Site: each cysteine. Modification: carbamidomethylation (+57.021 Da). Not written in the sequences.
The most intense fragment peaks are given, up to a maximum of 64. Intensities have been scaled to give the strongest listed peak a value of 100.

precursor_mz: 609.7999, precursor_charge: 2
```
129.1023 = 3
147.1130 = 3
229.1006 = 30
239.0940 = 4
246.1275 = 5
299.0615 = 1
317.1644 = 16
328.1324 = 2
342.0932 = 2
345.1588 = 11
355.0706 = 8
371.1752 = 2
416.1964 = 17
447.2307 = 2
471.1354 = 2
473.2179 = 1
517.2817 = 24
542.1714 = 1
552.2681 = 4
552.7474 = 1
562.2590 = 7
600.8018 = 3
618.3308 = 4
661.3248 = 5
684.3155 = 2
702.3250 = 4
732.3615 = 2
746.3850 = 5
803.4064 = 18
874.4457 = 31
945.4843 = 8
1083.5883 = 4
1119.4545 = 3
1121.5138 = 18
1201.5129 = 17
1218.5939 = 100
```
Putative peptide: RDGSGGKGGGGSAR (0.60)
Fragment matches:
```
129.1023 = 3 n/a
147.1130 = 3 n/a
229.1006 = 30 n/a
239.0940 = 4 n/a
246.1275 = 5 n/a
299.0615 = 1 n/a
317.1644 = 16 n/a
328.1324 = 2 n/a
342.0932 = 2 n/a
345.1588 = 11 n/a
355.0706 = 8 n/a
371.1752 = 2 n/a
416.1964 = 17 b4
447.2307 = 2 y5
471.1354 = 2 n/a
473.2179 = 1 b5
517.2817 = 24 n/a
542.1714 = 1 n/a
552.2681 = 4 n/a
552.7474 = 1 n/a
562.2590 = 7 n/a
600.8018 = 3 prec-H2O^2
618.3308 = 4 n/a
661.3248 = 5 n/a
684.3155 = 2 n/a
702.3250 = 4 n/a
732.3615 = 2 n/a
746.3850 = 5 y9
803.4064 = 18 y10
874.4457 = 31 n/a
945.4843 = 8 n/a
1083.5883 = 4 n/a
1119.4545 = 3 n/a
1121.5138 = 18 n/a
1201.5129 = 17 n/a
1218.5939 = 100 prec
```

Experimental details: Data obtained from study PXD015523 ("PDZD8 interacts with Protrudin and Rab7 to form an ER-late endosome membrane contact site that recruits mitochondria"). The sample was prepared from Homo sapiens. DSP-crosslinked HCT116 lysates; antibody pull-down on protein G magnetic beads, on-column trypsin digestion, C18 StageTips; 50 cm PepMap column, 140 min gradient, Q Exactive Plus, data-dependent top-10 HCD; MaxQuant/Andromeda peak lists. Conditions of this sample: strain: HCT116; material: cells; treatment: DSP crosslinking; extract: immunoprecipitation, on-bead tryptic digest. Proteins were proteolysed with trypsin. For these measurements the instrument was Q Exactive Plus. Multiply charged fragments may be listed at their singly charged m/z, since the data were charge-deconvoluted.